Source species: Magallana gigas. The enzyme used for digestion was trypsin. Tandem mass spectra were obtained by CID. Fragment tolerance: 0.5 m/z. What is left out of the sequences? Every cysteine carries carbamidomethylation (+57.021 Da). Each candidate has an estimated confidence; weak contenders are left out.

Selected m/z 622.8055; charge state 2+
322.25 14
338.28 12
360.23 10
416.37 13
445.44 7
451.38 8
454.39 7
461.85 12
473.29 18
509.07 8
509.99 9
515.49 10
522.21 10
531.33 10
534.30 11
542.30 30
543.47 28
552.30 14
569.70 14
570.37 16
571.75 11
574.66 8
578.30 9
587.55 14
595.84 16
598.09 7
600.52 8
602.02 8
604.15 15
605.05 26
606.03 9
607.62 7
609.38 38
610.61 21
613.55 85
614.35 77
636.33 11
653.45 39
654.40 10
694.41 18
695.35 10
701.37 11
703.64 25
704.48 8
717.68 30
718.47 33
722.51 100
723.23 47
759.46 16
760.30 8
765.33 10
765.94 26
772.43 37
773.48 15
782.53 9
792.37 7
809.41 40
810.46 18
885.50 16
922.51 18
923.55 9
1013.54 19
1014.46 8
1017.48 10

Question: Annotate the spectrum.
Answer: 338.28: y2, 360.23: b3, 451.38: y3, 473.29: b4, 534.30: y4-H2O, 552.30: y4, 587.55: y9++, 609.38: y5, 613.55: p-H2O++, 636.33: b5, 772.43: y6, 773.48: y6 isotope, 885.50: y7, 1013.54: y8, 1014.46: y8 isotope

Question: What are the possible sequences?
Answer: ACQLYGTIYR
Match probability: 0.99
Runners-up: none close